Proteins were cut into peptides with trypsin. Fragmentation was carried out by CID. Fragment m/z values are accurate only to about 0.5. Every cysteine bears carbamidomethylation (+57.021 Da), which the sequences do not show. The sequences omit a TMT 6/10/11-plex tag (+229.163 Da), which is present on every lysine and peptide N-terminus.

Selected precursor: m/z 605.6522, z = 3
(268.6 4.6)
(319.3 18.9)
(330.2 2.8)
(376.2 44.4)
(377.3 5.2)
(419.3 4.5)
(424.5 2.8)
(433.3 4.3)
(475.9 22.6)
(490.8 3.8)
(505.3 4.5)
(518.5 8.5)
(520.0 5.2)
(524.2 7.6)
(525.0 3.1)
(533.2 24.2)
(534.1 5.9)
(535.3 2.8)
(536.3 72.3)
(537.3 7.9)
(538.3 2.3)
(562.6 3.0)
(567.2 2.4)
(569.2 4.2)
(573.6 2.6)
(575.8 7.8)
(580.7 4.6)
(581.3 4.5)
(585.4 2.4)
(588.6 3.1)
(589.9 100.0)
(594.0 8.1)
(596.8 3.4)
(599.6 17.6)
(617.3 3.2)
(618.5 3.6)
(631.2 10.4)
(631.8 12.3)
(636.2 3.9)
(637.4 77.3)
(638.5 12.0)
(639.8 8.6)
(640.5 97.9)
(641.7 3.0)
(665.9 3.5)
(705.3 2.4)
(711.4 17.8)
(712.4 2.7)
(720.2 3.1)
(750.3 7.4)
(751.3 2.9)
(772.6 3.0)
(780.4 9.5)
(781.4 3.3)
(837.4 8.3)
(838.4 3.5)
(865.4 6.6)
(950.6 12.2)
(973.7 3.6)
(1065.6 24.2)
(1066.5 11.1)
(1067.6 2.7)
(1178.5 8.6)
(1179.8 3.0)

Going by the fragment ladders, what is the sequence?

With a charge of 3+, the precursor at m/z 605.6522 amounts to 1813.935 Da as a neutral molecule.

We read the y series from the C-terminus, starting from water plus a proton (19.018):
y1 376.2: +357.2 = K(+229.16)
y2 536.3: +160.1 = C(+57.02)
y3 637.4: +101.1 = T
y4 750.3: +112.9 = L/I
y5 865.4: +115.1 = D
Remaining mass between the last y ion and MH+: 949.5 = a gap, left open

b ladder from the N-terminus, baseline proton = 1.007:
b? 617.3: +616.3 = a gap, left open
b? 780.4: +163.1 = Y
b? 837.4: +57.0 = G
b? 950.6: +113.2 = L/I
b? 1065.6: +115.0 = D
b? 1178.5: +112.9 = L/I
From the last b ion up to MH+ less water: 618.4 = a gap, left open

Sequence with mass gaps: (616.3 Da)YGLDLTCK. L stands for leucine or isoleucine, which have the same mass.

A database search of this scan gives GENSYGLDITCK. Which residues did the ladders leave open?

The gap of 616.3 is [TMT6plex]-GENS, calculated 616.302.
The peptide's calculated mass is 1813.929 Da.

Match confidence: confident, 99%
Labelled peaks:
y3 2+: 319.3
y1: 376.2
y1 isotope: 377.3
b6 2+: 419.3
b7 2+: 475.9
y7 2+: 518.5
b8 2+: 533.2
y2: 536.3
y2 isotope: 537.3
b9 2+: 589.9
b4: 617.3
b10-H2O 2+: 631.2
y3: 637.4
y3 isotope: 638.5
b10 2+: 640.5
b11-H2O 2+: 711.4
y4: 750.3
y4 isotope: 751.3
b5: 780.4
b5 isotope: 781.4
b6: 837.4
b6 isotope: 838.4
y5: 865.4
b7: 950.6
b8: 1065.6
b8 isotope: 1066.5
b9: 1178.5